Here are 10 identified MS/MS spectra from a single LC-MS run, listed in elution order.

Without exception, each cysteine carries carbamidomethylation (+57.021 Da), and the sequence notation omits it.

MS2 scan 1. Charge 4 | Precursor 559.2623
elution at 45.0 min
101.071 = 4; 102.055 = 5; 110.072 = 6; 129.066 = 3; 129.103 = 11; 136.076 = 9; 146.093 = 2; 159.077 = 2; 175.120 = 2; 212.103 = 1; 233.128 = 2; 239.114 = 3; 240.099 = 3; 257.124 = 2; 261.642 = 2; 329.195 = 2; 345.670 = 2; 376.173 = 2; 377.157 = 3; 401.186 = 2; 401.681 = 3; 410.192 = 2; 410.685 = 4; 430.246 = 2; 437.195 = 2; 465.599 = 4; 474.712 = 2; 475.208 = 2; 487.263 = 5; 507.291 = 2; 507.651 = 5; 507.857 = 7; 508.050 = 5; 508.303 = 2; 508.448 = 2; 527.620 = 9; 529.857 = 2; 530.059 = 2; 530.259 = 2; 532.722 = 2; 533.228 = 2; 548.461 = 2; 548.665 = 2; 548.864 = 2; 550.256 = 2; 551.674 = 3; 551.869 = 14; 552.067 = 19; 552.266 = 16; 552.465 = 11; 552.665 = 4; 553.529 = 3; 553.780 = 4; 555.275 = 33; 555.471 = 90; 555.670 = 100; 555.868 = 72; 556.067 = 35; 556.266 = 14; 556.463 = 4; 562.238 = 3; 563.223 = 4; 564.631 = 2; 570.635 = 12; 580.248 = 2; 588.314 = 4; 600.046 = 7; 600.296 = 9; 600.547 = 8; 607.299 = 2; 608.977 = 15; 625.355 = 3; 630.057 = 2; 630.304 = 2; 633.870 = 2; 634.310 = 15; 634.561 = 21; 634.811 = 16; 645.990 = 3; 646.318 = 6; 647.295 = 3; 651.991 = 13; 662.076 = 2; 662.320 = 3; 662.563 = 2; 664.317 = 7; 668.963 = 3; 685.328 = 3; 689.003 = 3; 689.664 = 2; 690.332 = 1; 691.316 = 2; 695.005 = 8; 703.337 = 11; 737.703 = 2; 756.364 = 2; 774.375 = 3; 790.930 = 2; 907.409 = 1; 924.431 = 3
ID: QHGNIGGPYYGTNTADTGTGPR
Probability correct: 0.90
Modified residues: none
Marked peaks: 101.07 -> a1, 110.07 -> imm(H), 136.08 -> imm(Y), 175.12 -> y1, 329.20 -> y3, 430.25 -> y4, 437.20 -> b4, 487.26 -> y5, 588.31 -> y6, 607.30 -> b6, 646.32 -> b7-H2O, 647.30 -> b7-NH3, 664.32 -> b7, 685.33 -> y7-H2O, 703.34 -> y7, 756.36 -> y8-H2O, 774.38 -> y8, 907.41 -> b9-NH3, 924.43 -> b9

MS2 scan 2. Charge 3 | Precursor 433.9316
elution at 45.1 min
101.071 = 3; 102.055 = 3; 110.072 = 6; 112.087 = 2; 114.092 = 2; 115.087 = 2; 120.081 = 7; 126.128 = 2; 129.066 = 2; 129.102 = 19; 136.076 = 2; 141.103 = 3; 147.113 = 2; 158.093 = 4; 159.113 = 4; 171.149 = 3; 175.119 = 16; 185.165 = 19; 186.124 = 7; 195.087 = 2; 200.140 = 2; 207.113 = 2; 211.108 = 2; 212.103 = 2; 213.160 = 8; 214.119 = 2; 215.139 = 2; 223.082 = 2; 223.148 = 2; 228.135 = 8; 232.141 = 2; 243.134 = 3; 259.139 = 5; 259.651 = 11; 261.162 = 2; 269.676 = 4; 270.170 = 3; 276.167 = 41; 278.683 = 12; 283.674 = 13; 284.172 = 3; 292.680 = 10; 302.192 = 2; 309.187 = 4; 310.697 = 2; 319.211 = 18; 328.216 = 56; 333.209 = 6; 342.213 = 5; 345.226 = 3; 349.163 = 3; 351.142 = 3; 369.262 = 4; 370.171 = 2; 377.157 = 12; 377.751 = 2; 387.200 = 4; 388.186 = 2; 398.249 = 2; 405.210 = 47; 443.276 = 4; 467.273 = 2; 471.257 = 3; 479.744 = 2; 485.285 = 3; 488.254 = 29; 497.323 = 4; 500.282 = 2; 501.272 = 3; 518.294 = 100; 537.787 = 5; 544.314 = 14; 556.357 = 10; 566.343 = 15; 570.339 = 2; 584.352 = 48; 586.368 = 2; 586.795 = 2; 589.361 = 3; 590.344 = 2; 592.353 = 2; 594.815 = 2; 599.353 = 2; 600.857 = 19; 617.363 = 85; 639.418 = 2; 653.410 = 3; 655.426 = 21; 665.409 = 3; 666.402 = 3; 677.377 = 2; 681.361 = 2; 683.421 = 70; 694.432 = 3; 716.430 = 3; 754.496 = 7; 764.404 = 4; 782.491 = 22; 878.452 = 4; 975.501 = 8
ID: VLRQSVVLETR
Probability correct: 0.99
Modified residues: none
Marked peaks: 101.07 -> imm(Q), 102.06 -> imm(E), 112.09 -> imm(R-NH3), 158.09 -> y1-NH3, 175.12 -> y1, 185.17 -> a2, 213.16 -> b2, 215.14 -> internal LE-CO, 243.13 -> internal LE, 259.14 -> y2-NH3, 259.65 -> y4++, 276.17 -> y2, 283.67 -> b5-H2O++, 292.68 -> b5++, 309.19 -> y5++, 333.21 -> b6-H2O++, 342.21 -> b6++, 369.26 -> b3, 387.20 -> y3-H2O, 388.19 -> y3-NH3, 398.25 -> internal LRQ, 405.21 -> y3, 485.29 -> internal LRQS, 497.32 -> b4, 500.28 -> y4-H2O, 501.27 -> y4-NH3, 518.29 -> y4, 544.31 -> y9++, 556.36 -> a5, 566.34 -> b5-H2O, 584.35 -> b5, 599.35 -> y5-H2O, 600.86 -> y10++, 617.36 -> y5, 655.43 -> a6, 665.41 -> b6-H2O, 683.42 -> b6, 716.43 -> y6, 754.50 -> a7, 782.49 -> b7

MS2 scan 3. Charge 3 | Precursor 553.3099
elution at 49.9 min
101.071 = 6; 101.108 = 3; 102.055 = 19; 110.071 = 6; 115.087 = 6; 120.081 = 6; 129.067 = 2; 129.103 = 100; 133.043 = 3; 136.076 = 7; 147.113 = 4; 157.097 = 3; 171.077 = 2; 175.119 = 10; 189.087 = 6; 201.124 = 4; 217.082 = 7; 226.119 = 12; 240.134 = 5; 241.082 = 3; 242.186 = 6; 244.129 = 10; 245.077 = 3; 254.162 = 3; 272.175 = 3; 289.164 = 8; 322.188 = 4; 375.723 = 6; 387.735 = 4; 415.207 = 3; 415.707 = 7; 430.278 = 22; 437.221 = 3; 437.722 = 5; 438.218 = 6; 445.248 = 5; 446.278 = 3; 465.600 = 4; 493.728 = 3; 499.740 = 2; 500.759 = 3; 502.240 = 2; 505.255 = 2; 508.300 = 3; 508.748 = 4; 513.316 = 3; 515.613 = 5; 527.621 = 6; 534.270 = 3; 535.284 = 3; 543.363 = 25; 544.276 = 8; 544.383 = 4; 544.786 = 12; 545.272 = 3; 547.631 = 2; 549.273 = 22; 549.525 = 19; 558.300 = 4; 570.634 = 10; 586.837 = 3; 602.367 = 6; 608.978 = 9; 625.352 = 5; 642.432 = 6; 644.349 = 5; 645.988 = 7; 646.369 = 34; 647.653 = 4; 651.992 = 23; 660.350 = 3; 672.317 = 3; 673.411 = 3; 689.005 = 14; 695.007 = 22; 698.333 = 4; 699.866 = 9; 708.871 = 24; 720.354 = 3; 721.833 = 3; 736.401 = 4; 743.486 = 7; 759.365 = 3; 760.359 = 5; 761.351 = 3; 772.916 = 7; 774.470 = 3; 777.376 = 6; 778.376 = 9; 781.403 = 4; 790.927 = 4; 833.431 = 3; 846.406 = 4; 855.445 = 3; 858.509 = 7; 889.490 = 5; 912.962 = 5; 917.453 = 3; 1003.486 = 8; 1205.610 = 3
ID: LKEDADKDTVLGVVR
Probability correct: 0.99
Modified residues: none
Marked peaks: 101.11 -> imm(K), 102.06 -> imm(E), 175.12 -> y1, 242.19 -> b2, 430.28 -> y4, 499.74 -> b9-H2O++, 508.75 -> b9++, 515.61 -> y14+++, 543.36 -> y5, 547.63 -> precursor-NH3+++, 549.27 -> b10-H2O++, 586.84 -> y11++, 642.43 -> y6, 644.35 -> y12++, 672.32 -> b6, 699.87 -> y13-H2O++, 708.87 -> y13++, 743.49 -> y7, 772.92 -> y14++, 858.51 -> y8

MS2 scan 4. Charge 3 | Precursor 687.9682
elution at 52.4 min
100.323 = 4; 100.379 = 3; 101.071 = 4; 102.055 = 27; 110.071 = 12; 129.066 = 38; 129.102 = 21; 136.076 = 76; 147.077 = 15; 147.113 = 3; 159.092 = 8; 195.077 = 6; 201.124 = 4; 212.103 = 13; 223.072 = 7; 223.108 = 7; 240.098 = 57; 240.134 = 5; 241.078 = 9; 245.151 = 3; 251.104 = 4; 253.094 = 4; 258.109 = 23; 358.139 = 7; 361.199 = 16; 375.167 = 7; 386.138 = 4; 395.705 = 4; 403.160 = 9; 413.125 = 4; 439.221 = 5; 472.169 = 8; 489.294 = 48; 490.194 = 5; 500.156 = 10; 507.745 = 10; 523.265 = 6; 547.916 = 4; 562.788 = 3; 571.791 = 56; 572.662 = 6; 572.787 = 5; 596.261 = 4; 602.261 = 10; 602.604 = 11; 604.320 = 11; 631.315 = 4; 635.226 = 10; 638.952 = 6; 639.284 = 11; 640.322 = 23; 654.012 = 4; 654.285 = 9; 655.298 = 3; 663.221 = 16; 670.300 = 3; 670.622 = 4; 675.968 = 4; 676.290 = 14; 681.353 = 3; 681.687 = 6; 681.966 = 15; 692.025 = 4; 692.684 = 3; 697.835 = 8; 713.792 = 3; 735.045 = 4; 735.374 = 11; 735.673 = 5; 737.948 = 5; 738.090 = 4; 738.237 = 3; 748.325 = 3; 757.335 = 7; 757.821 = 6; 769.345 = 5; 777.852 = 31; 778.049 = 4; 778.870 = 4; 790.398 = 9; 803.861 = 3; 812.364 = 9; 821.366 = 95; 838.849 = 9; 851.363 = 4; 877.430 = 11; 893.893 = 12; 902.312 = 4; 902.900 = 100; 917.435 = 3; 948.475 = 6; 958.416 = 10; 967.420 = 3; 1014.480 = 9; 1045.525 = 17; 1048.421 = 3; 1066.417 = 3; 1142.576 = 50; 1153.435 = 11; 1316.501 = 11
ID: EQYSCDHPPASWDWRK
Probability correct: 0.99
Modified residues: only the fixed ones
Marked peaks: 101.07 -> imm(Q), 102.06 -> a1, 110.07 -> imm(H), 129.10 -> y1-H2O, 136.08 -> imm(Y), 147.11 -> y1, 159.09 -> imm(W), 223.11 -> internal YS-CO, 240.10 -> b2-H2O, 245.15 -> y3++, 251.10 -> internal YS, 253.09 -> internal DH, 258.11 -> b2, 395.71 -> y5++, 403.16 -> b3-H2O, 413.13 -> internal CDH, 439.22 -> y6++, 489.29 -> y3, 490.19 -> b4-H2O, 500.16 -> internal SCDH, 523.27 -> y8++, 547.92 -> y13+++, 562.79 -> y9-H2O++, 571.79 -> y9++, 604.32 -> y4, 631.32 -> y10-H2O++, 640.32 -> y10++, 654.29 -> internal PPASWD, 681.97 -> precursor-H2O+++, 697.84 -> y11++, 769.35 -> y12-NH3++, 777.85 -> y12++, 790.40 -> y5, 812.36 -> y13-H2O++, 821.37 -> y13++, 877.43 -> y6, 893.89 -> y14-H2O++, 902.31 -> b7-H2O, 902.90 -> y14++, 948.48 -> y7, 958.42 -> y15-NH3++, 1045.53 -> y8, 1142.58 -> y9

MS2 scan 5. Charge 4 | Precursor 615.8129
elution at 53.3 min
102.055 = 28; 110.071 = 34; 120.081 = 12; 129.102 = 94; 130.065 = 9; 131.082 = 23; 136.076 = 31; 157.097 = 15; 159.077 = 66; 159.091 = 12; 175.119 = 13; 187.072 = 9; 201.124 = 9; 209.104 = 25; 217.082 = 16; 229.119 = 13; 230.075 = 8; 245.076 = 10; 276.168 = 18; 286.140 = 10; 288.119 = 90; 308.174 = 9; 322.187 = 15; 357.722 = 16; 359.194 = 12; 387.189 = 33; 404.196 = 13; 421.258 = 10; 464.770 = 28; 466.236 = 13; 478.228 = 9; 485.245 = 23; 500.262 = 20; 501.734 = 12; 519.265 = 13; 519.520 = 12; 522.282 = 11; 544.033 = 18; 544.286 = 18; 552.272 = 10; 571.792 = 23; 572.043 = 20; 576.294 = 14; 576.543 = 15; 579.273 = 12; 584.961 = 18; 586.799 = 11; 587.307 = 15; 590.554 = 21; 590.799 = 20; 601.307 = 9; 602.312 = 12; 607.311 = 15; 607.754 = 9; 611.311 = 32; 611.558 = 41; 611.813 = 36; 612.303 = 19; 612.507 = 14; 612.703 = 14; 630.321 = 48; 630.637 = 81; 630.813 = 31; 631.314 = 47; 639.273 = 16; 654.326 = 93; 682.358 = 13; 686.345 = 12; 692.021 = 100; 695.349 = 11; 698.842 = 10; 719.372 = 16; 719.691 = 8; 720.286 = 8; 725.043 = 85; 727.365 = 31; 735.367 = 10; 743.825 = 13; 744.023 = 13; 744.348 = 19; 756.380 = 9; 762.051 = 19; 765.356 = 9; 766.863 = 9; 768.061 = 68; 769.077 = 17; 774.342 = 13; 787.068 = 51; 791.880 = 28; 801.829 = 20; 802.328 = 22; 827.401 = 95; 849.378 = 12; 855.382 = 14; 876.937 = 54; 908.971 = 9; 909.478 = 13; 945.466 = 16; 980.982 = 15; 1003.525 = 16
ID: TGEVIAHVAEGHSEDVDRAVAAAR
Probability correct: 0.99
Modified residues: none
Marked peaks: 102.06 -> imm(E), 110.07 -> imm(H), 131.08 -> a2, 159.08 -> b2, 175.12 -> y1, 187.07 -> internal GE, 201.12 -> internal EV-CO, 217.08 -> internal SE, 229.12 -> internal EV, 245.08 -> internal ED, 286.14 -> internal GEV, 288.12 -> b3, 308.17 -> internal AHV, 322.19 -> internal IAH, 357.72 -> y7++, 359.19 -> a4, 387.19 -> b4, 421.26 -> internal VIAH, 464.77 -> y9++, 466.24 -> y13+++, 485.25 -> y14+++, 522.28 -> y10++, 544.03 -> y21++++, 544.29 -> y21++++ M+1, 576.29 -> y22++++, 576.54 -> y22++++ M+1, 584.96 -> y17+++, 586.80 -> y11++, 590.55 -> y23++++, 601.31 -> b12++, 611.31 -> precursor-H2O++++, 611.56 -> precursor-NH3++++, 611.81 -> precursor-NH3++++ M+1, 630.32 -> y12++, 654.33 -> y19+++, 692.02 -> y20+++, 698.84 -> y13++, 725.04 -> y21+++, 727.37 -> y14++, 766.86 -> b15++, 768.06 -> y22+++, 787.07 -> y23+++, 791.88 -> y15++, 827.40 -> y16++, 876.94 -> y17++, 945.47 -> y18++, 980.98 -> y19++
Looks chimeric with: HASDEVYLGERDNPNWTSDTR (4+, m/z 616.28): 209.10 -> b2, 276.17 -> y2, 478.23 -> y4, 579.27 -> y5, 639.27 -> b6, 765.36 -> y6

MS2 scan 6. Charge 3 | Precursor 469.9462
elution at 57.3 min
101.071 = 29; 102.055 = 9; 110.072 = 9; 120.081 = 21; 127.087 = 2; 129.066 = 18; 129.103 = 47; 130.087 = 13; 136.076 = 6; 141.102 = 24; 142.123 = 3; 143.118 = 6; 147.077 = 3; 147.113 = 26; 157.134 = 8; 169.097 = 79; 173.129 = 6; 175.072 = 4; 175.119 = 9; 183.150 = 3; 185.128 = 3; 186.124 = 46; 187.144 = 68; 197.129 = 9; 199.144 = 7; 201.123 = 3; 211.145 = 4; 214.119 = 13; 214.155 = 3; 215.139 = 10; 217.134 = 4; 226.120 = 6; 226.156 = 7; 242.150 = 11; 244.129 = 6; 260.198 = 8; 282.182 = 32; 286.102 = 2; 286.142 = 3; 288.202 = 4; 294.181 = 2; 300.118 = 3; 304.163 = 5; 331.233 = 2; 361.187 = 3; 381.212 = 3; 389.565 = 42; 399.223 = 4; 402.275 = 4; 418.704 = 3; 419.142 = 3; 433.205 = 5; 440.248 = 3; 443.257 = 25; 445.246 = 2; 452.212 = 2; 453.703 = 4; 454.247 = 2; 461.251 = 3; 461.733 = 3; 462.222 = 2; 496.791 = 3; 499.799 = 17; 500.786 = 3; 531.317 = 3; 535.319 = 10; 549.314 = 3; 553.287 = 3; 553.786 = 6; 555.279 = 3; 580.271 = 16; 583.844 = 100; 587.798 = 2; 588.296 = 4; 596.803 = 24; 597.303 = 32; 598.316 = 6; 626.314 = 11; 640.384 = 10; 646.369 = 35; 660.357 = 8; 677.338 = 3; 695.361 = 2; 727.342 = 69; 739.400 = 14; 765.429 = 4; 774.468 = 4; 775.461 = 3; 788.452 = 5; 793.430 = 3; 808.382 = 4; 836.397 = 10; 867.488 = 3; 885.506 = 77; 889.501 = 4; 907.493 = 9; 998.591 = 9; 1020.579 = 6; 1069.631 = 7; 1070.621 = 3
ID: GAIPALPKEEAALK
Probability correct: 0.99
Modified residues: none
Marked peaks: 101.07 -> a2, 102.06 -> imm(E), 129.07 -> b2, 129.10 -> y1-H2O, 130.09 -> y1-NH3, 147.11 -> y1, 214.16 -> a3, 242.15 -> b3, 260.20 -> y2, 282.18 -> internal AIP, 331.23 -> y3, 389.57 -> y11+++, 402.28 -> y4, 443.26 -> y8++, 499.80 -> y9++, 531.32 -> y5, 535.32 -> y10++, 555.28 -> internal PKEEA, 583.84 -> y11++, 626.31 -> internal PKEEAA, 640.38 -> y12++, 660.36 -> y6, 788.45 -> y7, 867.49 -> y8-H2O, 885.51 -> y8, 998.59 -> y9, 1069.63 -> y10

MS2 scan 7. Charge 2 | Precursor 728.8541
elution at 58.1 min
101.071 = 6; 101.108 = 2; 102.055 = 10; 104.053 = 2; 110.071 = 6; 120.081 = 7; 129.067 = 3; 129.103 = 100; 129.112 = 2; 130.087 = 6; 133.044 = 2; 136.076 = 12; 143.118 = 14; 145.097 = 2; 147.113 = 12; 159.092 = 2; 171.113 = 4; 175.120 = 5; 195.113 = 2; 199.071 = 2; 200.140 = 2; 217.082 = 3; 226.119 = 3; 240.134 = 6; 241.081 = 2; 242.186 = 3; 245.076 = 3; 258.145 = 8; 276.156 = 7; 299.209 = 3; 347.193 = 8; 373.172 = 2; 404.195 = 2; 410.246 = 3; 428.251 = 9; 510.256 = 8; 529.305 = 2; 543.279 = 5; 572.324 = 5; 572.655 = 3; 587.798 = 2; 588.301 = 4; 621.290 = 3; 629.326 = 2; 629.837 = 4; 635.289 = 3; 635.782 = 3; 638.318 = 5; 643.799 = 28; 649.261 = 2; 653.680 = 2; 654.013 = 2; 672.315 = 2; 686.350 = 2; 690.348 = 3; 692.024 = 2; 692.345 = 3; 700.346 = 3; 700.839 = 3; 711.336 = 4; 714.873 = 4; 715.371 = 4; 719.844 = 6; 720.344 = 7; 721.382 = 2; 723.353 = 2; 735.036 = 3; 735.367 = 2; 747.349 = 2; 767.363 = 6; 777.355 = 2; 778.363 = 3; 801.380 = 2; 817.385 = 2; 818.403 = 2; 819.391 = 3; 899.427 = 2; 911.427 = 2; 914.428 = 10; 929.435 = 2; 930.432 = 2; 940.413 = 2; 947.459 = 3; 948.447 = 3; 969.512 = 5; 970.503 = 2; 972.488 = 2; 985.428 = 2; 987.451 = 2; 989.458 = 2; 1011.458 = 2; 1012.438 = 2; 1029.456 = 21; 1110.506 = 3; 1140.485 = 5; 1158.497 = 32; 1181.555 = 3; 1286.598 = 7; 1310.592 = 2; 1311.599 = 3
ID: GLKEDFEQYAEK
Probability correct: 0.99
Modified residues: none
Marked peaks: 101.07 -> imm(Q), 101.11 -> imm(K), 102.06 -> imm(E), 120.08 -> imm(F), 129.10 -> y1-H2O, 130.09 -> y1-NH3, 136.08 -> imm(Y), 143.12 -> a2, 147.11 -> y1, 171.11 -> b2, 217.08 -> internal ED-CO, 242.19 -> internal LK, 245.08 -> internal ED, 258.15 -> y2-H2O, 276.16 -> y2, 299.21 -> b3, 347.19 -> y3, 373.17 -> internal KED, 428.25 -> b4, 510.26 -> y4, 543.28 -> b5, 621.29 -> y5-NH3, 635.29 -> y10-NH3++, 638.32 -> y5, 643.80 -> y10++, 690.35 -> b6, 700.35 -> y11++, 719.84 -> precursor-H2O++, 720.34 -> precursor-NH3++, 767.36 -> y6, 801.38 -> b7-H2O, 819.39 -> b7, 914.43 -> y7, 929.44 -> b8-H2O, 1012.44 -> y8-NH3, 1029.46 -> y8, 1110.51 -> b9, 1140.49 -> y9-H2O, 1158.50 -> y9, 1181.56 -> b10, 1286.60 -> y10, 1310.59 -> b11, 1311.60 -> b11 M+1

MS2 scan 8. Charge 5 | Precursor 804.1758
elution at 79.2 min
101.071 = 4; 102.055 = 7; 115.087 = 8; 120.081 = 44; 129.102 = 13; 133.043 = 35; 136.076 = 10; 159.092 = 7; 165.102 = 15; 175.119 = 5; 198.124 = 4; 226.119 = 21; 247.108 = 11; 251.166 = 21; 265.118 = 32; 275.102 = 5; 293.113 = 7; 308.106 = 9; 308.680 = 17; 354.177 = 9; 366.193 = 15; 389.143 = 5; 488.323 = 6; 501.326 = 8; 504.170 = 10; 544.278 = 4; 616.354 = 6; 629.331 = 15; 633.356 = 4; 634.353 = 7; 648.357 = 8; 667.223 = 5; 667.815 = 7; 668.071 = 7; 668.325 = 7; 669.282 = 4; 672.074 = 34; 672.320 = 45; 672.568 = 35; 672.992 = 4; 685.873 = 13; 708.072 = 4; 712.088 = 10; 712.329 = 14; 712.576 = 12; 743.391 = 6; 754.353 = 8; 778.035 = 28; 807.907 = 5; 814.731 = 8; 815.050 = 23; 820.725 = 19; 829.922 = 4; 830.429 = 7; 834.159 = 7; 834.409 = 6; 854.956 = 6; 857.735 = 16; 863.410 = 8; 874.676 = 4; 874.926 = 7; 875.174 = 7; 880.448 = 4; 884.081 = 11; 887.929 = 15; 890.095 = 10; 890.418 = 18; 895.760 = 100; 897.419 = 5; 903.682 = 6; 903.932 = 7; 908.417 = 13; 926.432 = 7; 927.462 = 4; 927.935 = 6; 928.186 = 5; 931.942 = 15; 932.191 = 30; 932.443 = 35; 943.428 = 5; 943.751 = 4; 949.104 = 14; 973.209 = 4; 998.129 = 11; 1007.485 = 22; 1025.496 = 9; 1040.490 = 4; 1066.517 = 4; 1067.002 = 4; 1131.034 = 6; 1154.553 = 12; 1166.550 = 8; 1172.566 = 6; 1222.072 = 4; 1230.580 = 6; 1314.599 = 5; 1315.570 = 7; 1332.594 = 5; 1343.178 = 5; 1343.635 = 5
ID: EYNDYKLVFCPQQAEDNKCEDIGIQIDDDGIRR
Probability correct: 0.99
Modified residues: only the fixed ones
Marked peaks: 101.07 -> imm(Q), 102.06 -> a1, 120.08 -> imm(F), 133.04 -> imm(C(cam)), 136.08 -> imm(Y), 175.12 -> y1, 198.12 -> internal PQ-CO, 226.12 -> internal PQ, 251.17 -> y4++, 265.12 -> a2, 275.10 -> b2-H2O, 293.11 -> b2, 308.11 -> internal FC, 308.68 -> y5++, 354.18 -> internal PQQ, 366.19 -> y6++, 389.14 -> b3-H2O, 488.32 -> internal KLVF, 501.33 -> y4, 504.17 -> b4-H2O, 544.28 -> y9++, 616.35 -> y5, 629.33 -> y11++, 669.28 -> internal PQQAED, 672.99 -> y17+++, 685.87 -> y12++, 743.39 -> y13++, 754.35 -> y19+++, 778.04 -> y20+++, 807.91 -> y14++, 820.73 -> y21+++, 863.41 -> y22+++, 887.93 -> y15++, 895.76 -> y23+++, 908.42 -> b7-H2O, 926.43 -> b7, 943.43 -> b15++, 949.10 -> y24+++, 998.13 -> y25+++, 1007.49 -> b8-H2O, 1025.50 -> b8, 1066.52 -> y18++, 1131.03 -> y19++, 1154.55 -> b9-H2O, 1166.55 -> y20++, 1172.57 -> b9, 1222.07 -> y21-NH3++, 1230.58 -> y21++, 1314.60 -> b10-H2O, 1315.57 -> b10-NH3, 1332.59 -> b10

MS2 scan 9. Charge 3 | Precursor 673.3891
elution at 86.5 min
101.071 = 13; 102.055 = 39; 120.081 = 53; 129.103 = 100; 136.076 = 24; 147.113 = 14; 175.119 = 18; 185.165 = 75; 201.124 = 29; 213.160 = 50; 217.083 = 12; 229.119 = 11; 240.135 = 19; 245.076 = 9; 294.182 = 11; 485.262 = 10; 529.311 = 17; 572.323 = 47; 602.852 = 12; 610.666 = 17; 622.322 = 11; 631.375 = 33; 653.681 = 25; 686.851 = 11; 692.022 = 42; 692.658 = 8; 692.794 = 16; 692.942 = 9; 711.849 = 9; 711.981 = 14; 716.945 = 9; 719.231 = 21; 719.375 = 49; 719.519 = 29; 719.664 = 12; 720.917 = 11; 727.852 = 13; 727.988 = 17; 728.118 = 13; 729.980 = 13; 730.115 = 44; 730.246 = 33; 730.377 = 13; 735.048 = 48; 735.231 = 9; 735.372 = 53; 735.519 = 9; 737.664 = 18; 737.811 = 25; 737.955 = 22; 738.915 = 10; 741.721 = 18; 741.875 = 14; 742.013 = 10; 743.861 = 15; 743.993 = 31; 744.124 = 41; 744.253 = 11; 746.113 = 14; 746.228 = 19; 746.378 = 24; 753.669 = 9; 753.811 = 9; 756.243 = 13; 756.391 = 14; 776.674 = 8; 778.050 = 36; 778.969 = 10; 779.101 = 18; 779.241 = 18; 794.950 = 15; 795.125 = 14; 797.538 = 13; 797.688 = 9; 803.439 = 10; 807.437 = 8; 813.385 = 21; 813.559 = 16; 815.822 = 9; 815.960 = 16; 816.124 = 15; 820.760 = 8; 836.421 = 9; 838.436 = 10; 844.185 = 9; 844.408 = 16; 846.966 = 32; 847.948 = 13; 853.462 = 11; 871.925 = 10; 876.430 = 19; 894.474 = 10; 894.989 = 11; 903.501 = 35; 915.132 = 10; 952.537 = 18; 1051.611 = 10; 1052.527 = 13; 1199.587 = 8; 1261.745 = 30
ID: LVLSENTPLVVQFQKFR
Probability correct: 0.99
Modified residues: none
Marked peaks: 101.07 -> imm(Q), 102.06 -> imm(E), 120.08 -> imm(F), 175.12 -> y1, 185.17 -> a2, 213.16 -> b2, 631.38 -> y10++, 738.92 -> y12++, 803.44 -> y13++, 846.97 -> y14++, 853.46 -> y6, 894.99 -> y15-NH3++, 903.50 -> y15++, 952.54 -> y7, 1051.61 -> y8, 1261.75 -> y10

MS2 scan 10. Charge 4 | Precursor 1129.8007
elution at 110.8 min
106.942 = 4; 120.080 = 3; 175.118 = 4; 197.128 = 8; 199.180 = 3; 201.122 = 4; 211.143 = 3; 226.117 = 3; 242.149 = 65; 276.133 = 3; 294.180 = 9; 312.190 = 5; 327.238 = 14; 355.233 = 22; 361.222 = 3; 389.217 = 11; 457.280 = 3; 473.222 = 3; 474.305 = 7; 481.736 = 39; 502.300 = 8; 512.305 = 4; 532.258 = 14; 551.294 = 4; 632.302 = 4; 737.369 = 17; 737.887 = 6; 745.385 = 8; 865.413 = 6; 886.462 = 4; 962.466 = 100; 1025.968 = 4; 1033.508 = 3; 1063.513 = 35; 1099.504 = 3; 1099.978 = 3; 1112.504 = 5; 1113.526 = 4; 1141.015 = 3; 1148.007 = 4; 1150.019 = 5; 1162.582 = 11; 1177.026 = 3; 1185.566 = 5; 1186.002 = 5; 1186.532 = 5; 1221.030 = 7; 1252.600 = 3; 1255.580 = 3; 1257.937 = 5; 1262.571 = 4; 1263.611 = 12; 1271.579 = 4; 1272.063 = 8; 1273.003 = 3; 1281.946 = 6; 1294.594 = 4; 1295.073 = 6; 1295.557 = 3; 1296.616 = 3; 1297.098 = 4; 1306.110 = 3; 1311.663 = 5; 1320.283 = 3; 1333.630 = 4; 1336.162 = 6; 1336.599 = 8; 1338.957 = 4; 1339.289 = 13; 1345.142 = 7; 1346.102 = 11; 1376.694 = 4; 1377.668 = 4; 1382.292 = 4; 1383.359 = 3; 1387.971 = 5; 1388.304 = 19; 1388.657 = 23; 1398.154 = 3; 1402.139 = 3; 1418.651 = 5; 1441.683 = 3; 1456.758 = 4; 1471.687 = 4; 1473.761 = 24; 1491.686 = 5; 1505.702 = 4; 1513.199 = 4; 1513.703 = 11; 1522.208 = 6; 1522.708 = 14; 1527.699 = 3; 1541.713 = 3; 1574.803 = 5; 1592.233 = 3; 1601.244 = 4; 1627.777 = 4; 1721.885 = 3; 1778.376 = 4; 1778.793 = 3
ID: GALIFGDAPNNMQQFHNQDIFHDLAFTPLTVTPQGEYNVR
Probability correct: 0.90
Modified residues: none
Marked peaks: 120.08 -> imm(F), 175.12 -> y1, 201.12 -> internal TV, 211.14 -> internal PL, 226.12 -> internal PQ, 242.15 -> b3, 276.13 -> internal QF, 294.18 -> internal TPL-H2O, 312.19 -> internal TPL, 327.24 -> a4, 355.23 -> b4, 473.22 -> y8-NH3++, 474.31 -> a5, 481.74 -> y8++, 502.30 -> b5, 512.31 -> internal PLTVT, 532.26 -> y9++, 551.29 -> y4, 745.39 -> b8, 865.41 -> y7, 962.47 -> y8, 1063.51 -> y9, 1162.58 -> y10, 1185.57 -> b32+++, 1257.94 -> y32+++, 1263.61 -> y11, 1297.10 -> b23-H2O++, 1306.11 -> b23++, 1338.96 -> y35+++, 1339.29 -> y35+++ M+1, 1376.69 -> y12, 1387.97 -> y36+++, 1388.30 -> y36+++ M+1, 1398.15 -> b25++, 1456.76 -> y13-NH3, 1471.69 -> b26++, 1473.76 -> y13, 1513.20 -> b27-H2O++, 1513.70 -> b27-NH3++, 1522.21 -> b27++, 1522.71 -> b27++ M+1, 1574.80 -> y14, 1721.89 -> y15

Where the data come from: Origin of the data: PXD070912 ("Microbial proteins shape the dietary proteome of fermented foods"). Sample conditions: material: tempeh; extract: SDS lysate, S-Trap tryptic peptides. Proteins were subjected to digestion with trypsin. Note that the data were acquired on Orbitrap Exploris 480 with HCD fragmentation.